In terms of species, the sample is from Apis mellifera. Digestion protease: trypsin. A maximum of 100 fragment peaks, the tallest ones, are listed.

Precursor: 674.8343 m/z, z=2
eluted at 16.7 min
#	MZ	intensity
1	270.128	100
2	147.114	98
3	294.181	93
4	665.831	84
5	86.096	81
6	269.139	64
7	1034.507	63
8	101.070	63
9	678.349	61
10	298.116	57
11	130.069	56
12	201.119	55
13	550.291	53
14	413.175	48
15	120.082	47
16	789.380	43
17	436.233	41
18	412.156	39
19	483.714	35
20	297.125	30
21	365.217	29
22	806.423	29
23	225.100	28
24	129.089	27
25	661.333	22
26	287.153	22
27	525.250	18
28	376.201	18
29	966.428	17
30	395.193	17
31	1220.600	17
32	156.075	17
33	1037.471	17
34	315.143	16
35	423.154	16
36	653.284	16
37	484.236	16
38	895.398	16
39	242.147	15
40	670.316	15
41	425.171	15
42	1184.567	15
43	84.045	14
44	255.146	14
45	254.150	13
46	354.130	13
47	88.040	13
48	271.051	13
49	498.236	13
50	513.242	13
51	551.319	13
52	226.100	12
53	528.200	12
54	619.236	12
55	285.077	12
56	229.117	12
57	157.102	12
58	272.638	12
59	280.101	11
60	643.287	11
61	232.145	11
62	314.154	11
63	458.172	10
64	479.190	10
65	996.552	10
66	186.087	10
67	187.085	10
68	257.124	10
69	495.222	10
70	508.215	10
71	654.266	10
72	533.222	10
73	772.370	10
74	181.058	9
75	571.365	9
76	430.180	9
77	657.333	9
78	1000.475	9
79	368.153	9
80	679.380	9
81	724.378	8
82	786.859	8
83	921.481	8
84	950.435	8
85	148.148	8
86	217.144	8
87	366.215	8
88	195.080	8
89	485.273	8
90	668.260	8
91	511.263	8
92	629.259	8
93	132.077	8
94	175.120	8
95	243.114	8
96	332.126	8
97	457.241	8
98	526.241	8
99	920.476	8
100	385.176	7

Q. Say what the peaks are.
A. 147.114: y1 +K, 294.181: y2 +F, 365.217: y3 +A, 550.291: y5 +NA, 678.349: y6 +Q, 806.423: y7 +Q, 1034.507: y9 +DL, 1220.600: y10 +W, 315.143: b2 +QW, 430.180: b3 +D, 661.333: y6-NH3, 789.380: y7-NH3, 395.193: y7-NH3 2+, 297.125: b2-H2O, 298.116: b2-NH3, 412.156: b3-H2O, 525.250: b4-H2O, 526.241: b4-NH3, 653.284: b5-H2O, 654.266: b5-NH3, 895.398: b7-H2O, 966.428: b8-H2O, 1037.471: b9-H2O, 1184.567: b10-H2O, 101.070: a1, 287.153: a2, 665.831: p-H2O 2+, 186.087: internal-NA, 201.119: internal-DL-CO, 229.117: internal-DL, 242.147: internal-LQ, 257.124: internal-QQ, 385.176: internal-QNAA, 84.045: imm. Q-NH3, 86.096: imm. L/I, 88.040: imm. D, 120.082: imm. F, 366.215: y3 isotope

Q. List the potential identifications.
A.
  QWDLQQNAAFK (confidence 99%)